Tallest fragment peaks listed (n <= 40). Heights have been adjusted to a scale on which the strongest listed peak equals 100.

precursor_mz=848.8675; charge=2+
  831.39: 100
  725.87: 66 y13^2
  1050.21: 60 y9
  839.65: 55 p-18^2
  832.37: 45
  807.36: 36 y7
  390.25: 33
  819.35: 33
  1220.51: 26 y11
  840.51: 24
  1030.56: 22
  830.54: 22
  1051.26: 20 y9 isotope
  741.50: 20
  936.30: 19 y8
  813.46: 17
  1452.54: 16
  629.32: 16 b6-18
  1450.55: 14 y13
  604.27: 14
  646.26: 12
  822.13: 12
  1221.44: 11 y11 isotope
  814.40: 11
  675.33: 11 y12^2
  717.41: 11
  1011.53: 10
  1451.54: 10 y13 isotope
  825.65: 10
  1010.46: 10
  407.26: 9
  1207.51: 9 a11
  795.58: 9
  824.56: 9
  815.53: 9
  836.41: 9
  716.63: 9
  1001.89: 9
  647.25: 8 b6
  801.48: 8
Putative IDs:
1. FVTEGLNEDDDEGTR - highly likely
Precursor error: -1.1 ppm; Explained intensity: 42%; Bond coverage: 6 of 14; Neutral mass: 1695.720 Da; Residues whose order the peaks leave open: F1-V2, G5-L6, D9-R15

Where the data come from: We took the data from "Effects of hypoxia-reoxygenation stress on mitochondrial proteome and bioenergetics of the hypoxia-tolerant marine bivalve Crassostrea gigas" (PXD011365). Sample organism: Magallana gigas. Sample details: material: gill mitochondria; extract: phosphoprotein-enriched mitochondrial proteins. Proteins were proteolysed with trypsin. Fragmentation was carried out by CID. Fragment masses are of low resolution, good to about 0.5 m/z.